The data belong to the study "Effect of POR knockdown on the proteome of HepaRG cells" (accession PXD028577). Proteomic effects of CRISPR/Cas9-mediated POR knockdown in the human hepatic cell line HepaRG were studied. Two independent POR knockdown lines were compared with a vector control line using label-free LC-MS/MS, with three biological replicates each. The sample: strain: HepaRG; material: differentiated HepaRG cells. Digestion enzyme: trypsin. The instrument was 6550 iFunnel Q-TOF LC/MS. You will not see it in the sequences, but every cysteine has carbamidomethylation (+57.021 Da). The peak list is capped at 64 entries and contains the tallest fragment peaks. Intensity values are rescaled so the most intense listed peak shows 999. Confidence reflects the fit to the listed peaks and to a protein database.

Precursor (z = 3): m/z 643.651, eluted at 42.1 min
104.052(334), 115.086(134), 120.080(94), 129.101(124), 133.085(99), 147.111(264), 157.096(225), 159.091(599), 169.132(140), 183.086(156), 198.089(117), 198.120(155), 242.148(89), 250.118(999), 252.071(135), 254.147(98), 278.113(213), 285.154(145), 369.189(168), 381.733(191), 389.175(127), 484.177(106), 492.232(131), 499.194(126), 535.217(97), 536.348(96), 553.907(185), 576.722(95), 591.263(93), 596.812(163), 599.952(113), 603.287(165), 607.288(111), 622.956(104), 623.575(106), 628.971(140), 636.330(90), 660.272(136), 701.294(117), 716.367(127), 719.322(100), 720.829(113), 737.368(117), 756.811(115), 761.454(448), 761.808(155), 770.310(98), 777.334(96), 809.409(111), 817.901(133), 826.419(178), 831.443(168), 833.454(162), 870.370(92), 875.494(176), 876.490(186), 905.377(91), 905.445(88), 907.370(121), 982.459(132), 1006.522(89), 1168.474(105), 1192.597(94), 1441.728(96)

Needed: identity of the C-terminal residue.
K = lysine.

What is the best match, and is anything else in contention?
#1 NYPNTFWMNPQYLIK, 0.99

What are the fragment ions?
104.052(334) imm M, 115.086(134) ?, 120.080(94) imm F, 129.101(124) y1-18, 133.085(99) ?, 147.111(264) y1, 157.096(225) ?, 159.091(599) imm W, 169.132(140) ?, 183.086(156) ?, 198.089(117) ?, 198.120(155) ?, 242.148(89) ?, 250.118(999) a2, 252.071(135) ?, 254.147(98) ?, 278.113(213) b2, 285.154(145) ?, 369.189(168) ?, 381.733(191) ?, 389.175(127) ?, 484.177(106) ?, 492.232(131) ?, 499.194(126) ?, 535.217(97) ?, 536.348(96) y4, 553.907(185) ?, 576.722(95) ?, 591.263(93) ?, 596.812(163) y9^2+, 599.952(113) ?, 603.287(165) ?, 607.288(111) ?, 622.956(104) ?, 623.575(106) ?, 628.971(140) ?, 636.330(90) ?, 660.272(136) ?, 701.294(117) ?, 716.367(127) ?, 719.322(100) b6-18, 720.829(113) ?, 737.368(117) ?, 756.811(115) ?, 761.454(448) y6, 761.808(155) ?, 770.310(98) ?, 777.334(96) int PNTFWM, 809.409(111) ?, 817.901(133) y13-17^2+, 826.419(178) y13^2+, 831.443(168) ?, 833.454(162) ?, 870.370(92) ?, 875.494(176) y7, 876.490(186) y7 isotope, 905.377(91) b7-18, 905.445(88) ?, 907.370(121) ?, 982.459(132) ?, 1006.522(89) y8, 1168.474(105) b9, 1192.597(94) y9, 1441.728(96) ?

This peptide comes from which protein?
Calpain-2 catalytic subunit (CAPN2, P17655), residues 376 to 390.

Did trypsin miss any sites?
No missed sites.

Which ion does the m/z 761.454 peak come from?
m/z 761.454 is labelled y6, which refers to the last 6 residues (PQYLIK), charge 1+.